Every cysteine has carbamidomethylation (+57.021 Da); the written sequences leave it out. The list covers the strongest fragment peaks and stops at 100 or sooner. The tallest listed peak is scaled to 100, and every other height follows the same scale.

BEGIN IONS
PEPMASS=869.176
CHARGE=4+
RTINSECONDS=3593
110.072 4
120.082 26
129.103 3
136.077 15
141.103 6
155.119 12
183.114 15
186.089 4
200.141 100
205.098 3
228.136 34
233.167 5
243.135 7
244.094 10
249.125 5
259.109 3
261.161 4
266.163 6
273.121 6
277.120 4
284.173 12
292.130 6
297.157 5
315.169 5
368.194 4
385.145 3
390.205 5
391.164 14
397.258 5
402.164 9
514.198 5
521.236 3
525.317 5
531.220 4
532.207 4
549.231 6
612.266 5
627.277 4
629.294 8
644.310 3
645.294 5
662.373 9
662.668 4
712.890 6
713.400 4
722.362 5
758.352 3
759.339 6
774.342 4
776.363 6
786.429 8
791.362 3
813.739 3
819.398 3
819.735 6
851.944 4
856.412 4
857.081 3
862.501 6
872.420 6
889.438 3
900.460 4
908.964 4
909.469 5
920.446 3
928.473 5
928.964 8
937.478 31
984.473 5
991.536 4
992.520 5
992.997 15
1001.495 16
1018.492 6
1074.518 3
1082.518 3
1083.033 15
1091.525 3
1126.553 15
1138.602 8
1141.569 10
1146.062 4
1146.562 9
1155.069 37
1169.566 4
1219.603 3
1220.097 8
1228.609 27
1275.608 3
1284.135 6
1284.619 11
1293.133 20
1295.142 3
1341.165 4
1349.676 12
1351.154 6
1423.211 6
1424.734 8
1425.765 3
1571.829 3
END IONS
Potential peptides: {"NISANEFLEFGSYQGNMFGTKFETVHQIHK": "99%"}
PTMs: none; Formula: C157H229N41O47S; Explained intensity: 82%; Backbone bonds with an ion: 22 of 29; Source protein: 55 kDa erythrocyte membrane protein (MPP1, Q00013); Neutral mass: 3472.675 Da
Peak labels:
284.173,y2
397.258,y3
525.317,y4
662.373,y5
862.501,y7
991.536,y8
1138.602,y9
712.890,y12++
1571.829,y13
786.429,y13++
851.944,y14++
908.964,y15++
937.478,y16++
1001.495,y17++
1083.033,y18++
722.362,y18+++
1126.553,y19++
1155.069,y20++
1228.609,y21++
819.398,y21+++
1293.133,y22++
1349.676,y23++
1423.211,y24++
228.136,b2
315.169,b3
629.294,b6
776.363,b7
889.438,b8
1018.492,b9
129.103,y1-H2O
266.163,y2-H2O
900.460,y15-NH3++
928.473,y16-H2O++
928.964,y16-NH3++
992.520,y17-H2O++
992.997,y17-NH3++
1074.518,y18-NH3++
1146.062,y20-H2O++
1146.562,y20-NH3++
1219.603,y21-H2O++
1220.097,y21-NH3++
1284.135,y22-H2O++
1284.619,y22-NH3++
1341.165,y23-NH3++
297.157,b3-H2O
368.194,b4-H2O
612.266,b6-NH3
758.352,b7-H2O
759.339,b7-NH3
872.420,b8-NH3
200.141,a2
186.089,internal-AN
205.098,internal-FG
233.167,internal-FL-CO
243.135,internal-LE
244.094,internal-NE
249.125,internal-EF-CO
259.109,internal-EF-H2O
261.161,internal-FL
273.121,internal-SAN
277.120,internal-EF
292.130,internal-YQ
390.205,internal-EFL
391.164,internal-NEF
402.164,internal-SANE
110.072,Imm-H
120.082,Imm-F
136.077,Imm-Y
819.735,y21+++ 13C
909.469,y15++ 13C

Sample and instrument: Sample origin: Homo sapiens. The peptides result from digestion with trypsin. Fragmented using HCD.